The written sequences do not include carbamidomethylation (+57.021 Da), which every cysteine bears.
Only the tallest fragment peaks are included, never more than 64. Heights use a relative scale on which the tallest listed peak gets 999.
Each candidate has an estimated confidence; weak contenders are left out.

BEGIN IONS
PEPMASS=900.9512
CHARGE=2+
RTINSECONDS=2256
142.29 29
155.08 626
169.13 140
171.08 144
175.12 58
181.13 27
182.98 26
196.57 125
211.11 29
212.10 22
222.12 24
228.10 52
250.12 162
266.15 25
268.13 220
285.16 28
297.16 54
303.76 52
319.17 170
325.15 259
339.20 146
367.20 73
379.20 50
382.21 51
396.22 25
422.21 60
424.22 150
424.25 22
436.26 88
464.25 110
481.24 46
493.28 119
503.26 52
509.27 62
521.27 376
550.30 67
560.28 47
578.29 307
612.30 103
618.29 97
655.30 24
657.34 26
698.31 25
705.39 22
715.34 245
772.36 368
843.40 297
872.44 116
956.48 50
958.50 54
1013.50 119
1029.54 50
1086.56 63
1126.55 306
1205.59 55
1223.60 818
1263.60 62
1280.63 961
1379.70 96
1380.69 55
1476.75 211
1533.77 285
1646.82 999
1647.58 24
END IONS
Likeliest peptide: GPP(+15.99)GPVGPP(+15.99)GLAGPP(+15.99)GESGR
Posterior probability: 0.75
Neutral mass: 1799.888 Da
Matched peaks: 155.08 [b2] | 171.08 [int(P(+15.99)G)] | 175.12 [y1] | 211.11 [int(PP(+15.99))] | 250.12 [b3-H2O] | 268.13 [b3] | 297.16 [a4] | 319.17 [y3] | 325.15 [b4] | 339.20 [int(LAGP)] | 367.20 [int(P(+15.99)GPV)] | 422.21 [b5] | 424.22 [int(P(+15.99)GPVG)] | 464.25 [int(PP(+15.99)GPV)] | 493.28 [a6] | 503.26 [b6-H2O] | 509.27 [int(PP(+15.99)GLAG)] | 521.27 [b6] | 550.30 [a7] | 560.28 [b7-H2O] | 578.29 [b7] | 612.30 [y13^2] | 618.29 [y6] | 657.34 [b8-H2O] | 698.31 [y7-NH3] | 715.34 [y7] | 772.36 [y8] | 843.40 [y9] | 872.44 [y19^2] | 956.48 [y10] | 958.50 [b11] | 1013.50 [y11] | 1029.54 [b12] | 1086.56 [b13] | 1126.55 [y12] | 1205.59 [y13-H2O] | 1223.60 [y13] | 1263.60 [y14-NH3] | 1280.63 [y14] | 1379.70 [y15] | 1476.75 [y16] | 1533.77 [y17] | 1646.82 [y18]

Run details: Sample source (organism): Equus caballus. Experimental condition: material: dental pulp of cheek tooth; extract: guanidine hydrochloride extract. Protease: trypsin. Run on Q Exactive HF.